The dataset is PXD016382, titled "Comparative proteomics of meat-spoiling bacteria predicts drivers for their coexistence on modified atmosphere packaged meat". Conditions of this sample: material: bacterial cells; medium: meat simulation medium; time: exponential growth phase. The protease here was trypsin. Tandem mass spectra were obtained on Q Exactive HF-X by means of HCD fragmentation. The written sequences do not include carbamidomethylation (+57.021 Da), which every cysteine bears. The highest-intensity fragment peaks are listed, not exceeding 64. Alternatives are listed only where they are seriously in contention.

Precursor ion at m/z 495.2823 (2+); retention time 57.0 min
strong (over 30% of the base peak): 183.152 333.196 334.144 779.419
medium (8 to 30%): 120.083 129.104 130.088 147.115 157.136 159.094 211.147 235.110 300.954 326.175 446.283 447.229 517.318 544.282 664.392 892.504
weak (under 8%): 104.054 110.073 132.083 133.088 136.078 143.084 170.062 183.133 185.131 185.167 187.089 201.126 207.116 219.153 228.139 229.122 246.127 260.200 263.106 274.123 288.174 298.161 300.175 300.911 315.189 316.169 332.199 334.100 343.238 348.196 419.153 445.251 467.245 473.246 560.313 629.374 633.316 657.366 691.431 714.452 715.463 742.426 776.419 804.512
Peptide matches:
1. PIDFALWK (confidence 99%)
Elemental formula: C50H72N10O11
Calculated monoisotopic mass: 988.5382 Da
Cleavages seen: 7 of 7
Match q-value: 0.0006
From protein: Cysteine--tRNA ligase (cysS, A0A2R7ZQV7)
Residues: 181-188
Organism: Carnobacterium divergens
Specificity: one end was not made by the enzyme
Order taken from the database: none
Ions assigned: a2 (183.152); y6 (779.419); y2 (333.196); int(DFA) (334.144); y7 (892.504); W immonium (159.094); y1 (147.115); int(IDFA) (447.229); b3 (326.175); y1-H2O (129.104); b2 (211.147); y5 (664.392); y1-NH3 (130.088); F immonium (120.083); int(AL-CO) (157.136); int(DF-CO) (235.110); y3 (446.283); b5 (544.282); y4 (517.318); int(AL) (185.131); b6 (657.366); b4 (473.246); int(ID-CO) (201.126); a6 (629.374); int(DF) (263.106); y2-NH3 (316.169); int(LW) (300.175); int(FAL) (332.199); a4 (445.251); int(ID) (229.122)